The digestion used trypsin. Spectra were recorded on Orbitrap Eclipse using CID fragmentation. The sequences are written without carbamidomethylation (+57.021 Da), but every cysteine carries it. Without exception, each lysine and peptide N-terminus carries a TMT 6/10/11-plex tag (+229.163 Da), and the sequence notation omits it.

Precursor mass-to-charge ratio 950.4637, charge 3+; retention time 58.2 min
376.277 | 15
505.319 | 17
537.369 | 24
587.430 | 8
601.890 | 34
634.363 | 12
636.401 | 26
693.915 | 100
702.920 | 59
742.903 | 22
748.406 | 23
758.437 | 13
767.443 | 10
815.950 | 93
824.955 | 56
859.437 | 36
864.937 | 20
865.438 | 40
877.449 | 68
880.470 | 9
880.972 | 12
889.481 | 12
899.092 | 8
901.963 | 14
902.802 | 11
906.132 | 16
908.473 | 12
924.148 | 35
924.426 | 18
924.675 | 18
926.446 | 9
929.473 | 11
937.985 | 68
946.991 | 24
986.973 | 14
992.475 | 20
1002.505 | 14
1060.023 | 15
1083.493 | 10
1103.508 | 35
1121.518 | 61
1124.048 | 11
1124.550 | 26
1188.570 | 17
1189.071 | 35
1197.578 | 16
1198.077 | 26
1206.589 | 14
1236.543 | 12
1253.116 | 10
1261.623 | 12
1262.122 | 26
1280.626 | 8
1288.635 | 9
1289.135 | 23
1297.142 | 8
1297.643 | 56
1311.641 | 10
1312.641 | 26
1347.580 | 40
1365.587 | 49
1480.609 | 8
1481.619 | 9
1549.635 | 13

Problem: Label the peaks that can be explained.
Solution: y_1 = 376.277 | y_2 = 505.319 | y_3 = 634.363 | y_4 = 748.406 | y_5 = 877.449 | y_6 = 992.475 | y_7 = 1121.518 | y_8 = 1236.543 | y_9 = 1365.587 | y_10 = 1480.609 | b_1 = 587.430 | b_3++ = 537.369 | b_4++ = 601.890 | b_6++ = 742.903 | b_8++ = 864.937 | b_10++ = 986.973 | y_5-H2O = 859.437 | y_7-H2O = 1103.508 | y_9-H2O = 1347.580 | y_11-H3PO4 = 1549.635 | b_5-H3PO4++ = 636.401 | b_6-H3PO4++ = 693.915 | b_7-H3PO4++ = 758.437 | b_8-H3PO4++ = 815.950 | b_9-H3PO4++ = 880.470 | b_10-H3PO4++ = 937.985 | b_11-H3PO4++ = 1002.505 | b_13-H3PO4++ = 1124.048 | b_14-H3PO4++ = 1188.570 | b_8++ iso1 = 865.438 | b_9-H3PO4++ iso1 = 880.972 | b_13-H3PO4++ iso1 = 1124.550 | b_14-H3PO4++ iso1 = 1189.071 | y_10 iso1 = 1481.619

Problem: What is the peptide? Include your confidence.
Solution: KKEES(+79.97)DEDEDENEEK (near certain, 99%)

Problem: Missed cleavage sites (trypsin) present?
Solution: 2, on the C-terminal side of K1 and K2.